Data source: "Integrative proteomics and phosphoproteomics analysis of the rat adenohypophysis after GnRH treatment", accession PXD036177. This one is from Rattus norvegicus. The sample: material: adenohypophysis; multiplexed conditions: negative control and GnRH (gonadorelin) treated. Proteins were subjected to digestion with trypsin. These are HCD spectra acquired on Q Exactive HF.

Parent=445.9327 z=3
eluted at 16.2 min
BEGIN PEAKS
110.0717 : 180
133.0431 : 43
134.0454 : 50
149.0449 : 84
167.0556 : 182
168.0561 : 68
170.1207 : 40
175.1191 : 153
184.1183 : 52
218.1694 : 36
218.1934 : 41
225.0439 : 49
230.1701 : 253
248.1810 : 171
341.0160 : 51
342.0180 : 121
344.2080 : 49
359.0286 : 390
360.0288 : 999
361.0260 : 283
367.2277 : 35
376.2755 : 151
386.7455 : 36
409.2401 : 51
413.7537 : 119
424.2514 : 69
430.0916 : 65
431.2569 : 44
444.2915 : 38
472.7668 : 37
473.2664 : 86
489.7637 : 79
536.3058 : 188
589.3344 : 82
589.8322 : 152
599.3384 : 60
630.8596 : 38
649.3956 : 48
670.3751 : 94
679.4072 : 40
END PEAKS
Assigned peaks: 376.2755: y1 +K(+229.16), 536.3058: y2 +C(+57.02), 649.3956: y3 +L, 344.2080: b4++, 599.3384: b3-NH3, 670.3751: b4-NH3, 133.0431: imm C(cam), 230.1701: cleaved tag
Leading candidate: (+229.16)-RTEALC(+57.02)K(+229.16) - fairly confident, 90%
Molecular formula: C51[13C]8H104N14[15N]2O16S | Intensity explained: 18% | Cleavages seen: 3 of 6 | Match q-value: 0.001 | Protein match: Carnitine O-palmitoyltransferase 2, mitochondrial (Cpt2, P18886) | Protein positions: 79-85 | Taxon: Rattus norvegicus